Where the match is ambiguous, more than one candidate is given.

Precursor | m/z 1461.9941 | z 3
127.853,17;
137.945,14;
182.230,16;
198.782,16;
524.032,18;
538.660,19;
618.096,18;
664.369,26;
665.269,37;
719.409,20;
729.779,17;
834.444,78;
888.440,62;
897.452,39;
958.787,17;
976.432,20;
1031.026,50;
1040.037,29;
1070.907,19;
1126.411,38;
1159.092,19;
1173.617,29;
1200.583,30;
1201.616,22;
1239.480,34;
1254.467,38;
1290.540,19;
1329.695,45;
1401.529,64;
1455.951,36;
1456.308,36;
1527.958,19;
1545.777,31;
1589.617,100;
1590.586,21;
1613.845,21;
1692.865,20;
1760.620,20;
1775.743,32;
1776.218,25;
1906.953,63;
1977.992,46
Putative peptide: LLHGNALDPLEGVTDFTIATIC(+57.02)NDDVGMFQSDMQSDSDNK, 90%
Molecular formula: C184H287N49O69S3; Precursor error: -0.3 ppm; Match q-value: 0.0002; Taxon: Schizosaccharomyces pombe; Stretches of unproven order: L1-L7, P9-E11, G12-V13, T14-D15, I21-V26, G27-M28, S31-Q34, S35-K40
Identified fragments:
mz,ion
665.27,y6
1126.41,y10
1254.47,y11
1401.53,y12
1589.62,y14
1239.48,y22^2
1775.74,y32^2
719.41,b7
834.44,b8
1173.62,b11
1329.70,b13
1545.78,b15
1692.87,b16
897.45,b17^2
1906.95,b18
1977.99,b19
1040.04,b20^2
888.44,b17-H2O^2
1031.03,b20-H2O^2
1455.95,parent-H2O^3
1456.31,parent-NH3^3

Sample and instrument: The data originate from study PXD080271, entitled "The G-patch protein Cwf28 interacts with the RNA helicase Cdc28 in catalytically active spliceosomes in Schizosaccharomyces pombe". The biological source of the sample is Schizosaccharomyces pombe. Experimental condition: strain: h- cwf28-TAP::KanMX4; genotype: Cwf28 C-terminally TAP-tagged; material: tandem affinity purification eluate from cells; treatment: bait: Cwf28-TAP; medium: YE + 5S, 32 °C; extract: tandem affinity purification, tryptic digest. The digesting enzyme was trypsin. Spectra were acquired by HCD fragmentation; the instrument was LTQ Orbitrap Elite.